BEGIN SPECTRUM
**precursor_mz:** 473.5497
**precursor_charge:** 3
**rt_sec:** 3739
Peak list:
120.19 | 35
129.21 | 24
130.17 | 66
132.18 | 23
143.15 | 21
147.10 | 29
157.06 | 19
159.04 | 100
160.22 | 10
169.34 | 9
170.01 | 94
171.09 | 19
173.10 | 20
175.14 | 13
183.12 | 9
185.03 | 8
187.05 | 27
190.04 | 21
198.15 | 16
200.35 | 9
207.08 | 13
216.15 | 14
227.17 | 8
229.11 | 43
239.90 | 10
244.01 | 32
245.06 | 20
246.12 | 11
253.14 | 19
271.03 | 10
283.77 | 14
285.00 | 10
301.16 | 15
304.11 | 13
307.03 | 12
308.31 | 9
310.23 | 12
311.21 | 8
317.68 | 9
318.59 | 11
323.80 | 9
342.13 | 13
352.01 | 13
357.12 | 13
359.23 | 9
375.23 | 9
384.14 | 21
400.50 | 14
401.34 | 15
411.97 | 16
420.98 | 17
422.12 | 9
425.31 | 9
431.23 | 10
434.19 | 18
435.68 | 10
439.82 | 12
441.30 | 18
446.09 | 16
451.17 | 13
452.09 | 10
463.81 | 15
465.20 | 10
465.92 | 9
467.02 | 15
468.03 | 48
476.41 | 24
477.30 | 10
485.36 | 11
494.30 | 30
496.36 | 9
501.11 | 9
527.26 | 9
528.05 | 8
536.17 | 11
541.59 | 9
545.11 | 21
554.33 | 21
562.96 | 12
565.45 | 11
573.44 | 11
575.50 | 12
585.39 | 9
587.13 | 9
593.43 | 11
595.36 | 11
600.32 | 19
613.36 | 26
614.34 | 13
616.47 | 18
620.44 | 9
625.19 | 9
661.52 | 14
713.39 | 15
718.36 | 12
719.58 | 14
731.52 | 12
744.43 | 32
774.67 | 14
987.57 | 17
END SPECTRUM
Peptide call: WNMGWMHDTLK [99%]
PTMs: none | Chemical formula: C64H91N17O16S2 | Monoisotopic mass: 1417.6271 Da | Error: +0.1 ppm | Matched intensity: 20% | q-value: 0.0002 | Protein: 1,4-alpha-glucan branching enzyme GlgB (glgB, A0A1S1PA53) | Neutral mass: 1417.627 Da
Ion assignments:
* 147.10 = y1
* 159.04 = imm(W)
* 301.16 = b2
* 465.92 = y7^2
* 468.03 = precursor-H2O^3
* 476.41 = y4
* 477.30 = y4 isotope
* 494.30 = y8^2
* 613.36 = y5
* 614.34 = y5 isotope
* 744.43 = y6
* 987.57 = y8

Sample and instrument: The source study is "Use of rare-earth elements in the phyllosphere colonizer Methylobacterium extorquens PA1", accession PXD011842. Derived from Methylorubrum extorquens PA1. The peptides result from digestion with trypsin. Recorded with HCD fragmentation (instrument: Orbitrap Fusion). MS2 resolution: low (0.5 m/z tolerance).